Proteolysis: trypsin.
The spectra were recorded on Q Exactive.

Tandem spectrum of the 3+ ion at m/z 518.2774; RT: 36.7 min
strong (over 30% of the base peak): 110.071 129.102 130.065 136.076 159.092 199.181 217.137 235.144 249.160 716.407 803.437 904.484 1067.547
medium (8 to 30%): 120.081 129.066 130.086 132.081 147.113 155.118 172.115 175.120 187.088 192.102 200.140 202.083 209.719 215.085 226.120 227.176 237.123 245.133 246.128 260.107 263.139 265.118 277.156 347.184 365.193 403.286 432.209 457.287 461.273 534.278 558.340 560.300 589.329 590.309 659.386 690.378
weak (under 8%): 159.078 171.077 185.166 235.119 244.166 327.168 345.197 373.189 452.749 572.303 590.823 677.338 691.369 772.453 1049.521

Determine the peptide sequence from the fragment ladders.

From precursor m/z 518.2774 and charge 3+, the neutral mass comes to 1551.810 Da.

The y ions, taken from the C-terminus, build up from water plus a proton (19.018):
y1 147.113: +128.095 = K
y2 244.166: +97.053 = P
y4 457.287: +213.121 = a gap that may be G + R, or N + V (this step gives no order)
y5 558.340: +101.053 = T
y6 659.386: +101.046 = T
y7 716.407: +57.021 = G
y8 803.437: +87.030 = S
y9 904.484: +101.047 = T
y10 1067.547: +163.063 = Y
Intact peptide (MH+) less the final y ion: 485.27 = unidentified residues

Here is the b series, read from the N-terminus and starting from a proton (1.007):
b? 129.066: +128.059 = a gap that may be Q, or A + G (this step gives no order)
b? 260.107: +131.041 = M
b? 373.189: +113.082 = L/I

Joining the ladders at b 373.189 and y 1067.547: 113.09 = L/I

Together the steps give {128.059}MLLYTSGTT{213.121}PK, with each open stretch written as its mass. L = Leu or Ile.

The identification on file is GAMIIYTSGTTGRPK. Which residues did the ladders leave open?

GA weighs 128.059, for the gap of 128.059.
GR weighs 213.123, for the gap of 213.121.
Calculated mass 1551.808 Da; observed 1551.810 Da.

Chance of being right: 99%
Peaks accounted for: 129.066: b2; 129.102: y1-H2O; 130.086: y1-NH3; 136.076: immonium Y; 147.113: y1; 244.166: y2; 260.107: b3; 345.197: a4; 373.189: b4; 452.749: y9²⁺; 457.287: y4; 534.278: y10²⁺; 558.340: y5; 590.823: y11²⁺; 659.386: y6; 716.407: y7; 803.437: y8; 904.484: y9; 1067.547: y10